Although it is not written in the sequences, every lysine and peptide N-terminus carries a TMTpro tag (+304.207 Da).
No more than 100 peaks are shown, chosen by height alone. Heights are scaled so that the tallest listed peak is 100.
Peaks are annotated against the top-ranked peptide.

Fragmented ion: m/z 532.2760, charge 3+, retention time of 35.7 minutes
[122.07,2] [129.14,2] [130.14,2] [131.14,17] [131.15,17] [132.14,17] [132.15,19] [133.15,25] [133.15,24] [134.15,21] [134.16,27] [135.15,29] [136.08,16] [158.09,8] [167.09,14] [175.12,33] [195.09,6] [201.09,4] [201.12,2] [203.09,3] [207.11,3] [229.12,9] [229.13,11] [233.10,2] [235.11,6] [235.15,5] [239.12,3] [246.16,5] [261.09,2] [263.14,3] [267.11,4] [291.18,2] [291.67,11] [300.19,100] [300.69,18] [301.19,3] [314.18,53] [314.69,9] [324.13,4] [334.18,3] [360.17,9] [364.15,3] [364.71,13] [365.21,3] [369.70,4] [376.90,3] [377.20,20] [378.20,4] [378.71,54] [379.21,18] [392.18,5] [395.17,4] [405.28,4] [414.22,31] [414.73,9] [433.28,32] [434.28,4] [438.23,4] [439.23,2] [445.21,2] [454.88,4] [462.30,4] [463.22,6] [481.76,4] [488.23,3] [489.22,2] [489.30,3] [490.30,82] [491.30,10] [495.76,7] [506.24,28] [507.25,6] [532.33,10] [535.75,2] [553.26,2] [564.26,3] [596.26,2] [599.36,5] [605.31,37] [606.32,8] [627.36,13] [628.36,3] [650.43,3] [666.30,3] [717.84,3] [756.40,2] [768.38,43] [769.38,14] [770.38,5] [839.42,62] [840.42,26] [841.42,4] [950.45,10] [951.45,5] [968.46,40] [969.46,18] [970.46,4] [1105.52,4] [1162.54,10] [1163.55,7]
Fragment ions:
m/z 175.12: y1 +R
m/z 246.16: y2 +A
m/z 377.20: y3 +M
m/z 506.24: y4 +E
m/z 605.31: y5 +V
m/z 768.38: y6 +Y
m/z 839.42: y7 +A
m/z 968.46: y8 +E
m/z 1105.52: y9 +H
m/z 553.26: y9^2+
m/z 1162.54: y10 +G
m/z 433.28: b1 +Q
m/z 490.30: b2 +G
m/z 627.36: b3 +H
m/z 314.18: b3^2+
m/z 756.40: b4 +E
m/z 378.71: b4^2+
m/z 414.22: b5^2+ +A
m/z 495.76: b6^2+ +Y
m/z 158.09: y1-17
m/z 229.13: y2-17
m/z 360.17: y3-17
m/z 488.23: y4-18
m/z 489.22: y4-17
m/z 950.45: y8-18
m/z 369.70: b4-18^2+
m/z 405.28: a1
m/z 462.30: a2
m/z 599.36: a3
m/z 167.09: internal GH-28
m/z 195.09: internal GH
m/z 201.09: internal EA
m/z 201.12: internal VE-28
m/z 203.09: internal MA
m/z 207.11: internal AY-28
m/z 229.12: internal VE
m/z 233.10: internal EM-28
m/z 235.11: internal AY
m/z 235.15: internal YV-28
m/z 239.12: internal HE-28
m/z 261.09: internal EM
m/z 263.14: internal YV
m/z 267.11: internal HE
m/z 324.13: internal GHE
m/z 334.18: internal AYV
m/z 364.15: internal EAY
m/z 392.18: internal YVE
m/z 395.17: internal GHEA
m/z 463.22: internal EAYV
m/z 136.08: imm Y
m/z 129.14: reporter ion
m/z 130.14: reporter ion
m/z 131.14: reporter ion
m/z 131.15: reporter ion
m/z 132.14: reporter ion
m/z 132.15: reporter ion
m/z 133.15: reporter ion
m/z 133.15: reporter ion
m/z 134.15: reporter ion
m/z 134.16: reporter ion
m/z 135.15: reporter ion
m/z 314.69: b3^2+ isotope
m/z 378.20: y3 isotope
m/z 379.21: b4^2+ isotope
m/z 414.73: b5^2+ isotope
m/z 434.28: b1 isotope
m/z 491.30: b2 isotope
m/z 507.25: y4 isotope
m/z 606.32: y5 isotope
m/z 628.36: b3 isotope
m/z 769.38: y6 isotope
m/z 770.38: y6 2nd isotope
m/z 840.42: y7 isotope
m/z 841.42: y7 2nd isotope
m/z 951.45: y8-18 isotope
m/z 969.46: y8 isotope
m/z 970.46: y8 2nd isotope
m/z 1163.55: y10 isotope
Peptide candidates: {"QGHEAYVEMAR": "99%"}
Calculated monoisotopic mass: 1593.7894 Da
Precursor error: +10.5 ppm
Matched intensity: 84%
Cleavages seen: 10 of 10
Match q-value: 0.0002
Protein's organism: Mus musculus

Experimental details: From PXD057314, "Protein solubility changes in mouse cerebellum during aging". Material from Mus musculus was analysed. The sample: run type: fraction series; material: cerebellum; fraction: 42. Protease used: trypsin. Acquired on Orbitrap Exploris 480 with HCD.